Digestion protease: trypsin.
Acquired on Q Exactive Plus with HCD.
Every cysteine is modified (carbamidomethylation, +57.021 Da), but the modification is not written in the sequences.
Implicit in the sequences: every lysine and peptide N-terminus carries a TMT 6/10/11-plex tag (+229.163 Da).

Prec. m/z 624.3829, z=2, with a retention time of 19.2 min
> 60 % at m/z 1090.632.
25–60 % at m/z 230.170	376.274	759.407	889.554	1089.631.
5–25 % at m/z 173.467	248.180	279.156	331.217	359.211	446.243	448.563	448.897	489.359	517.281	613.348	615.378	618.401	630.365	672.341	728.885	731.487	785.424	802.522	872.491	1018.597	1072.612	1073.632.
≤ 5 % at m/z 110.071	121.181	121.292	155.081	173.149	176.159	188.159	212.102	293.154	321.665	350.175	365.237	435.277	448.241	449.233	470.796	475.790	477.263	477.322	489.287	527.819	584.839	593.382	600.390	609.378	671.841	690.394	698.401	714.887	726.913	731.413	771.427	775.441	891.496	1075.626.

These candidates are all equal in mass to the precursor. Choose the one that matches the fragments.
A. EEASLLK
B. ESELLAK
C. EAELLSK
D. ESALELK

(D)
b and y ions matched to peaks: 6 for A, 6 for B, 4 for C and 12 for D.

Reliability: almost certain
Explained peaks:
230.170 intact tag
331.217 a1+
359.211 b1+
376.274 y1+
446.243 b2+
489.287 a3+
489.359 y2+
517.281 b3+
600.390 y3-H2O+
615.378 p-H2O++
618.401 y3+
630.365 b4+
731.413 a5+
731.487 y4+
759.407 b5+
802.522 y5+
872.491 b6+
889.554 y6+